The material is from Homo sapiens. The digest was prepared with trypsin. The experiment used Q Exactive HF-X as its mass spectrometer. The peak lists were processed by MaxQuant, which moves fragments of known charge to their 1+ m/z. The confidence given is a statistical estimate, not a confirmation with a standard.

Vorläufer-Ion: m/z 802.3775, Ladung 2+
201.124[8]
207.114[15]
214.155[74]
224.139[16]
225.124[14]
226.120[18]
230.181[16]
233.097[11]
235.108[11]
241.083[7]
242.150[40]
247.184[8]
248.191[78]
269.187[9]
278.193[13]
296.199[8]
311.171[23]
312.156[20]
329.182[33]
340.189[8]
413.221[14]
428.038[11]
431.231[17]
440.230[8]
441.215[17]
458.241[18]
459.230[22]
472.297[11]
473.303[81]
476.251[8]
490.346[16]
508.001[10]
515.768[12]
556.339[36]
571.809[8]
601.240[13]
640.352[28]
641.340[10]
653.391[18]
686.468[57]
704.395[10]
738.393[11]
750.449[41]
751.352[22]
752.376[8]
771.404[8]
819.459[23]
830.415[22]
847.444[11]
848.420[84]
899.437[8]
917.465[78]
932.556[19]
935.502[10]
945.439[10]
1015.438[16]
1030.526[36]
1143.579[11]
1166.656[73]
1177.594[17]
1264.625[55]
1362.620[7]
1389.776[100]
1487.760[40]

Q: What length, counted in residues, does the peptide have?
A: 13 residues in total.

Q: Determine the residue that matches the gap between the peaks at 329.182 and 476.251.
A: Delta = 147.069; match: phenylalanine (F) (residue mass 147.068).

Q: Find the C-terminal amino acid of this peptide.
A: Lysine [K].

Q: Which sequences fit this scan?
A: QLSFIS(+79.97)PPT(+79.97)PQPK(+4.03)
Chance of being right: 99%

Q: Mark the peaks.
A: [(248.191, "y(2)"), (473.303, "y(4)"), (848.420, "y(7)"), (1362.620, "y(11)"), (242.150, "b(2)"), (329.182, "b(3)"), (476.251, "b(4)"), (230.181, "y(2)-18"), (556.339, "y(5)-98"), (653.391, "y(6)-98"), (750.449, "y(7)-98"), (830.415, "y(7)-18"), (1030.526, "y(9)-98"), (515.768, "y(9)-98(2+)"), (1177.594, "y(10)-98"), (1264.625, "y(11)-98"), (224.139, "b(2)-18"), (225.124, "b(2)-17"), (311.171, "b(3)-18"), (312.156, "b(3)-17"), (458.241, "b(4)-18"), (459.230, "b(4)-17"), (214.155, "a(2)"), (201.124, "int(LS)"), (207.114, "int(SF-28)"), (226.120, "int(PQ)"), (235.108, "int(SF)"), (601.240, "int(PPT(+79.97)PQ)")]

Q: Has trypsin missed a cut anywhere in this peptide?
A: No.

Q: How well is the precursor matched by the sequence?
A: The calculated m/z is 802.3772, so the error is +0.4 ppm.

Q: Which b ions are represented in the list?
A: b2, b3 and b4.